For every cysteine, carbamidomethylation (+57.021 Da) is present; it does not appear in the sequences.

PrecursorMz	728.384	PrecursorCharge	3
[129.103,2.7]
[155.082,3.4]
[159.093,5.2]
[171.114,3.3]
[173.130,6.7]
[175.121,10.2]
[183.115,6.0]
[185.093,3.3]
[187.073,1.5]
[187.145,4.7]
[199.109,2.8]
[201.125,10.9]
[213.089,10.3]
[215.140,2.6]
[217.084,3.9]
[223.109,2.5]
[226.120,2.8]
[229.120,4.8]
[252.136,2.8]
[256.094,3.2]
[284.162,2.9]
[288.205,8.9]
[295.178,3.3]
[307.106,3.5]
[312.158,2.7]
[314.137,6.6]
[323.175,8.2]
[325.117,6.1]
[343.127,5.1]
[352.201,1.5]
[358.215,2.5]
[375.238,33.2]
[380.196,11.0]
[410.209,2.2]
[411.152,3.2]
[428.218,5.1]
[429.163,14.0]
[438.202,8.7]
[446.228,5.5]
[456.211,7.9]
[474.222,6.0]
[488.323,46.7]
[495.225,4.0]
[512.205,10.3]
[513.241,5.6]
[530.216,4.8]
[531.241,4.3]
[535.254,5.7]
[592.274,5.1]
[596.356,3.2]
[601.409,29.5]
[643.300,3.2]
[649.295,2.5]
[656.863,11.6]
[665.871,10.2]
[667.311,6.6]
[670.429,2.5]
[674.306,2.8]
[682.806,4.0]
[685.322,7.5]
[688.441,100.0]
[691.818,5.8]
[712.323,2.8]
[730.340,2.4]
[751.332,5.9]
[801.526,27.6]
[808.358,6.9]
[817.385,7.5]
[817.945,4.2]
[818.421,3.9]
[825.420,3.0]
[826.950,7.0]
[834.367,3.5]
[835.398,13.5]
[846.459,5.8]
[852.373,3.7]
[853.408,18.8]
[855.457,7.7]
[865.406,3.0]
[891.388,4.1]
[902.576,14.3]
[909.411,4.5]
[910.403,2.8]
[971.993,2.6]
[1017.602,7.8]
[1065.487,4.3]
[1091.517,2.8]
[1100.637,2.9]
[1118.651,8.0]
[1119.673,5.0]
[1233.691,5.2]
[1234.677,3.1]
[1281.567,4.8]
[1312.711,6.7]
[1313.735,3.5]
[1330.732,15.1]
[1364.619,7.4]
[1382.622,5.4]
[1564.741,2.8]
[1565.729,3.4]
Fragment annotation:
175.121 y1
288.205 y2
375.238 y3
488.323 y4
601.409 y5
688.441 y6
801.526 y7
902.576 y8
1017.602 y9
1118.651 y10
1233.691 y11
1330.732 y12
665.871 y12++
826.950 y16++
855.457 y17++
187.073 b2
474.222 b5
531.241 b6
685.322 b8
853.408 b10
1065.487 b12
1281.567 b14
1382.622 b15
358.215 y3-NH3
670.429 y6-H2O
1100.637 y10-H2O
1312.711 y12-H2O
656.863 y12-H2O++
817.945 y16-H2O++
846.459 y17-H2O++
256.094 b3-H2O
343.127 b4-H2O
456.211 b5-H2O
513.241 b6-H2O
667.311 b8-H2O
835.398 b10-H2O
1364.619 b15-H2O
1564.741 b17-H2O
446.228 a5
825.420 a10
155.082 int GP
171.114 int LG
173.130 int SL-CO
183.115 int SL-H2O
185.093 int PD-CO
187.145 int TL-CO
201.125 int SL
213.089 int PD
215.140 int TL
217.084 int DT
226.120 int GPA
252.136 int PGP
314.137 int PDT
323.175 int PGPA
429.163 int PDTD
530.216 int PDTDT
535.254 int PGPAPD
643.300 int PDTDTL
Sequence: EGSSLGPGPAPDTDTLSLLSLR (99%)
Mods: none
Elemental formula: C93H155N25O35
Theoretical neutral mass: 2182.1117 Da
Explained intensity: 77%
Bond coverage: 16 of 21
Protein match: SH3 domain-binding protein 5-like (SH3BP5L, Q7L8J4)
Protein's organism: Homo sapiens

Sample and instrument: The sample was sourced from Homo sapiens. Fragmentation | HCD.